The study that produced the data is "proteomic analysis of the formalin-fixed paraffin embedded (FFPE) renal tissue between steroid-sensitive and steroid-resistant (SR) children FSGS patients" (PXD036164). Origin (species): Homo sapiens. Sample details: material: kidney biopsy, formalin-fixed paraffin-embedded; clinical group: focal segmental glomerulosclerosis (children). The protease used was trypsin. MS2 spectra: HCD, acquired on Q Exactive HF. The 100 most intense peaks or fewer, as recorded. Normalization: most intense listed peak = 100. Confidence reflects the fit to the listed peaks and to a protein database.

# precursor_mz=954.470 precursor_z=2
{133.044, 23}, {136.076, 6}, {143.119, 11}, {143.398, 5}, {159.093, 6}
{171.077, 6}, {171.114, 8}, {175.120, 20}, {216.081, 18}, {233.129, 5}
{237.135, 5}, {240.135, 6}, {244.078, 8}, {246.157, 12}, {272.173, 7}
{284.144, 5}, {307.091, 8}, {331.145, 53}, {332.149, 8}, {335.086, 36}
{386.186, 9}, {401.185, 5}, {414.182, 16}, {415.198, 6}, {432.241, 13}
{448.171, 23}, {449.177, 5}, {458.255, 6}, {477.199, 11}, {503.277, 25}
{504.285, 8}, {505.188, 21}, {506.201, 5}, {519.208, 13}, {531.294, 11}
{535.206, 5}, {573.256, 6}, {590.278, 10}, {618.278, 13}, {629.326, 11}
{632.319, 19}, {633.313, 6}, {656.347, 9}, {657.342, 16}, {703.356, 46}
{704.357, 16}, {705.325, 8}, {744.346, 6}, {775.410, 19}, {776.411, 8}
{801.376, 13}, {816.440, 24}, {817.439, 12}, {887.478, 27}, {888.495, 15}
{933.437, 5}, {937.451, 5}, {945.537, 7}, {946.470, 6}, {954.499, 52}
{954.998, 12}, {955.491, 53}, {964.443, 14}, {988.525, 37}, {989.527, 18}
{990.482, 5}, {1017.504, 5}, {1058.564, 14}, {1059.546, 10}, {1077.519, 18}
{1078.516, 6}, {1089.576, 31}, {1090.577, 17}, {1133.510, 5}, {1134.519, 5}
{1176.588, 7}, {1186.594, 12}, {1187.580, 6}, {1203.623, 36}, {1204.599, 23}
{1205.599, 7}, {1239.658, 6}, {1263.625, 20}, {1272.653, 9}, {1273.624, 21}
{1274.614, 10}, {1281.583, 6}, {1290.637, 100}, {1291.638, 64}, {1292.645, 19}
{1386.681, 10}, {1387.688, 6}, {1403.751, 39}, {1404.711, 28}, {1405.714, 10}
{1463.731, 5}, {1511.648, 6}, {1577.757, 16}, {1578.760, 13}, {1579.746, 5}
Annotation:
133.04: C(cam) immonium
143.12: a2
159.09: W immonium
171.11: b2
175.12: y1
246.16: y2
331.15: b3
332.15: b3 iso1
432.24: y3
503.28: y4
519.21: b4
632.32: y5
703.36: y6
704.36: y6 iso1
First choice: AVC[Carbamidomethyl]M[Carbamidomethyl]LSNTTAVAEAWAR
Assignment confidence: fairly confident, 90%
Close rivals: none close
Matched intensity: 18%
Bonds covered: 9 of 16
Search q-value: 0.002
Source protein: Tubulin alpha-1C chain (TUBA1C, Q9BQE3)
Residues: 374-390
Neutral mass: 1906.925 Da
Stretches of unproven order: A1-V2, L5-V11